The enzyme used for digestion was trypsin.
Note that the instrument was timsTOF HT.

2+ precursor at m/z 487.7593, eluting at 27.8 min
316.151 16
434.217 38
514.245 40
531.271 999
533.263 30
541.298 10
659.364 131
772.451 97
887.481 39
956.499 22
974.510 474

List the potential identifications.
  SDLKPGAMR (99%)

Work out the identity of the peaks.
mz,ion
316.151,b3
434.217,y4
514.245,y5-NH3
531.271,y5
541.298,b5
659.364,y6
772.451,y7
887.481,y8
974.510,p

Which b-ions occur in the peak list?
b3 and b5.

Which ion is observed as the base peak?
That peak, m/z 531.271, is y5: the last 5 residues (PGAMR), charge 1+.

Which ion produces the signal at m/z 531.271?
m/z 531.271 corresponds to y5, i.e. the last 5 residues (PGAMR), charge 1+.

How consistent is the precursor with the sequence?
theoretical_mz=487.7580; error=+2.6 ppm.